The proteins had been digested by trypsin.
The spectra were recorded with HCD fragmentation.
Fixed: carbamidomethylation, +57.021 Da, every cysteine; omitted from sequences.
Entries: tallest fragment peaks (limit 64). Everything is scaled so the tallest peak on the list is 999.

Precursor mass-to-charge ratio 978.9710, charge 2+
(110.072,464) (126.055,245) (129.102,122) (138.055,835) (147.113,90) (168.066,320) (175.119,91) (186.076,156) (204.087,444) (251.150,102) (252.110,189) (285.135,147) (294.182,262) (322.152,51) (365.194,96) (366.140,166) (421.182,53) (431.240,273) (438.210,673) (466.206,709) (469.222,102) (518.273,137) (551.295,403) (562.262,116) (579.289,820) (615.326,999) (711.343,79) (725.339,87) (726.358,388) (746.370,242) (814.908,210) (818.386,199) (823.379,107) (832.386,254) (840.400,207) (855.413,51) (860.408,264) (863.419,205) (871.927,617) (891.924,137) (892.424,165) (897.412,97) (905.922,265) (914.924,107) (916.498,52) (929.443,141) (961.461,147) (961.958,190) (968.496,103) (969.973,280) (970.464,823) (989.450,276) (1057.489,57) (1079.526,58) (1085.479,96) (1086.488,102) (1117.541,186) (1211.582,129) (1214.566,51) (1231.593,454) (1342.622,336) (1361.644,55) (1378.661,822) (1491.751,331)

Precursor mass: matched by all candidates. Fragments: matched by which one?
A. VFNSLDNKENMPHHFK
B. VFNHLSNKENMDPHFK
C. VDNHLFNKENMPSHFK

C, that is, VDNHLFNKENMPSHFK.

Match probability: 99%
Peaks accounted for:
615.326 y5+
970.464 precursor-NH3++
1378.661 y11+
579.289 b5+
466.206 b4+
438.210 a4+
871.927 y14++
110.072 imm(H)
1231.593 y10+
551.295 a5+
726.358 b6+
1342.622 b11+
1491.751 y12+
969.973 precursor-H2O++
989.450 y8+
431.240 y3+
905.922 b15++
860.408 y7+
294.182 y2+
832.386 b14++
746.370 y6+
814.908 y13++
840.400 b7+
863.419 y14-NH3++
252.110 int. NH
1117.541 y9+
285.135 int. HF
929.443 y15++
518.273 y4+
1211.582 b10+
129.102 y1-H2O+
562.262 b5-NH3+
823.379 b7-NH3+
968.496 b8+
469.222 int. PSHF
251.150 int. HL
897.412 b15-NH3++
365.194 int. NHL
147.113 y1+
711.343 b12-H2O++
1079.526 b9-H2O+
1361.644 y11-NH3+
1214.566 y10-NH3+
322.152 int. PSH